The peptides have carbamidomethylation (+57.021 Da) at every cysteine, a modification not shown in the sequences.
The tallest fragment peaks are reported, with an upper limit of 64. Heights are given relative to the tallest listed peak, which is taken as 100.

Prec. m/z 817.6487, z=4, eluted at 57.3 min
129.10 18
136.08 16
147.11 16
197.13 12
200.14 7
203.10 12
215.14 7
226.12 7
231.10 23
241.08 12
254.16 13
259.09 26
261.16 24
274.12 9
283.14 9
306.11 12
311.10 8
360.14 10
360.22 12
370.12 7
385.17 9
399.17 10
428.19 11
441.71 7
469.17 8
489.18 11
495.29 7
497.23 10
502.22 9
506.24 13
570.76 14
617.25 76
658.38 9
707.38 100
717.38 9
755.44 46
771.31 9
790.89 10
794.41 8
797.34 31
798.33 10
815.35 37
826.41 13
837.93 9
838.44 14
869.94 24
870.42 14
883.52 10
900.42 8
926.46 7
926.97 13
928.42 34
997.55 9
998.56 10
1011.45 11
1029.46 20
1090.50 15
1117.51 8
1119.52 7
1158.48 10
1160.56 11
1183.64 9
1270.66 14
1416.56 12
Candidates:
#1 SREEDPTLTEEEISAM(+15.99)YSSVNKPGQLVNK	very likely
PTMs: oxidation on M16
Error: +1.4 ppm
Backbone bonds with an ion: 11 of 28
Species: Homo sapiens
Peak assignments:
129.10 18 y1-H2O
136.08 16 Imm-Y
147.11 16 y1
197.13 12 n/a
200.14 7 n/a
203.10 12 n/a
215.14 7 n/a
226.12 7 n/a
231.10 23 n/a
241.08 12 n/a
254.16 13 n/a
259.09 26 n/a
261.16 24 y2
274.12 9 n/a
283.14 9 internal PGQ
306.11 12 internal SAM(+15.99)
311.10 8 n/a
360.14 10 internal TEE
360.22 12 y3
370.12 7 n/a
385.17 9 n/a
399.17 10 b7-H2O(2+)
428.19 11 n/a
441.71 7 n/a
469.17 8 internal SAM(+15.99)Y
489.18 11 internal TEEE
495.29 7 internal PGQLV
497.23 10 n/a
502.22 9 b4
506.24 13 b9-H2O(2+)
570.76 14 b10-H2O(2+)
617.25 76 b5
658.38 9 y6
707.38 100 n/a
717.38 9 y13(2+)
755.44 46 y7
771.31 9 n/a
790.89 10 n/a
794.41 8 n/a
797.34 31 b7-H2O
798.33 10 b7-NH3
815.35 37 b7
826.41 13 y15(2+)
837.93 9 n/a
838.44 14 n/a
869.94 24 y16(2+)
870.42 14 n/a
883.52 10 n/a
900.42 8 n/a
926.46 7 n/a
926.97 13 n/a
928.42 34 n/a
997.55 9 n/a
998.56 10 n/a
1011.45 11 n/a
1029.46 20 n/a
1090.50 15 n/a
1117.51 8 n/a
1119.52 7 n/a
1158.48 10 n/a
1160.56 11 n/a
1183.64 9 n/a
1270.66 14 n/a
1416.56 12 n/a

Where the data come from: The biological source of the sample is Homo sapiens. The proteins were cleaved with trypsin. Peptide fragmentation: HCD.